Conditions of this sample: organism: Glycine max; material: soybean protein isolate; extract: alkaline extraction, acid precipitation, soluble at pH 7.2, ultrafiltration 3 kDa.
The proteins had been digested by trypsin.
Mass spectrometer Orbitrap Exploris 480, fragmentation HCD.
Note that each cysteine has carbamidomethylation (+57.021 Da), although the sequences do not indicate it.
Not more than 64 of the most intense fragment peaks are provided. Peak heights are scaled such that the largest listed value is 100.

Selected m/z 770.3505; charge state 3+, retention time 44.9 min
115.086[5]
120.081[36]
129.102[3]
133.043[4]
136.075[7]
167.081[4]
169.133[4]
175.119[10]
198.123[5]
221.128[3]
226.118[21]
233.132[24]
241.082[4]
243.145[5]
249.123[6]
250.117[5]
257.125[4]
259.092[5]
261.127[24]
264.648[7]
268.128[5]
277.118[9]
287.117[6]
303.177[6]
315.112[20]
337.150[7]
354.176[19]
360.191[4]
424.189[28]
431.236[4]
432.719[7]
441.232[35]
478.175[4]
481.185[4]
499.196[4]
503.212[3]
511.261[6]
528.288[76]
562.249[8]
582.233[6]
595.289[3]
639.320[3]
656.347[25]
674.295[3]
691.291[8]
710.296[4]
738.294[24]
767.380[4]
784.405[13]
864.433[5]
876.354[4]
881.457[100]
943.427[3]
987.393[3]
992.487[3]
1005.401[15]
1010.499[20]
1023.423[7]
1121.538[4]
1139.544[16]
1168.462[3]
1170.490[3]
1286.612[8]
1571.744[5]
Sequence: M(ox)IYPGCPSTFEEPQQPQQR 99%
Chemical formula: C99H149N27O33S2
Calculated monoisotopic mass: 2308.0253 Da
Precursor mass error: +1.9 ppm
Explained intensity: 89%
Bond coverage: 13 of 18
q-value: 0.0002
From protein: Glycinin G1 (GY1, P04776)
Location: 102-120
Taxon: Glycine max
Residues the ladder does not order: M1-I2, P4-C6, P7-T9
Marked peaks: 881.457 (y7+); 528.288 (y4+); 120.081 (imm(F)); 441.232 (y7++); 424.189 (b3+); 656.347 (y5+); 233.132 (a2+); 738.294 (b6+); 261.127 (b2+); 226.118 (PQ internal); 315.112 (PGC internal); 1010.499 (y8+); 354.176 (PQQ internal); 1139.544 (y9+); 784.405 (y6+); 175.119 (y1+); 277.118 (FE internal); 1286.612 (y10+); 691.291 (PSTFEE internal); 562.249 (PSTFE internal); 432.719 (y7-NH3++); 136.075 (imm(Y)); 264.648 (y4++); 1023.423 (b9+); 249.123 (TF internal); 511.261 (y4-NH3+); 303.177 (y2+); 259.092 (EE internal); 198.123 (PQ-CO internal); 864.433 (y7-NH3+); 1571.744 (y13+); 478.175 (YPGC internal); 133.043 (imm(C(cam))); 710.296 (a6+); 767.380 (y6-NH3+); 257.125 (QQ internal); 360.191 (b3-CH4SO+); 499.196 (PGCPS internal); 431.236 (y3+); 1121.538 (y9-H2O+); 241.082 (EE-H2O internal); 639.320 (y5-NH3+); 992.487 (y8-H2O+); 674.295 (b6-CH4SO+); 503.212 (FEEP internal); 1170.490 (b10+); 943.427 (y16++); 221.128 (TF-CO internal)